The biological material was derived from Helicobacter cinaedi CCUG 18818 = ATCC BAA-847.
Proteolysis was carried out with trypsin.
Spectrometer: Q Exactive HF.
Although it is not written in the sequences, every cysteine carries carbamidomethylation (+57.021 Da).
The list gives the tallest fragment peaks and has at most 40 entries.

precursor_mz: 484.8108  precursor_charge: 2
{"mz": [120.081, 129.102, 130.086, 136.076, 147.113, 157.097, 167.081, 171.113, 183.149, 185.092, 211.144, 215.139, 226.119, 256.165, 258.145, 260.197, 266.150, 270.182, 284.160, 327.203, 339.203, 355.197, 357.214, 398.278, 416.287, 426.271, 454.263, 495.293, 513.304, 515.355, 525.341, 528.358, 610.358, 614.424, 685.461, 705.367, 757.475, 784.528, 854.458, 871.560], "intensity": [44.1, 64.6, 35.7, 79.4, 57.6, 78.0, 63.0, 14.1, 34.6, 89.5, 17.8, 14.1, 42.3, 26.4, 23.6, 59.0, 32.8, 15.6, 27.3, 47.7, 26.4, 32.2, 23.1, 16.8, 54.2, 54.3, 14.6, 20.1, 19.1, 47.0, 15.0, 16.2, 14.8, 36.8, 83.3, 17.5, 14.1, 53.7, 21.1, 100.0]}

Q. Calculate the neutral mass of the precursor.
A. Taking the proton mass 1.00728 off the m/z and then multiplying by 2 gives 967.607 Da.

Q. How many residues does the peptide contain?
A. Length: 10 residues.

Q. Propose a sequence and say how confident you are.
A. PSVAVVGVIK, 99%

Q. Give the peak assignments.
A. 129.102 = y1-H2O | 130.086 = y1-NH3 | 147.113 = y1 | 157.097 = a2 | 167.081 = b2-H2O | 171.113 = int VA | 185.092 = b2 | 256.165 = a3 | 258.145 = int SVA | 260.197 = y2 | 266.150 = b3-H2O | 270.182 = int VAV | 284.160 = b3 | 327.203 = a4 | 355.197 = b4 | 357.214 = int SVAV | 398.278 = y4-H2O | 416.287 = y4 | 426.271 = a5 | 454.263 = b5 | 515.355 = y5 | 610.358 = b7 | 614.424 = y6 | 685.461 = y7 | 784.528 = y8 | 871.560 = y9

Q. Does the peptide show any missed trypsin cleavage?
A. No missed cleavages.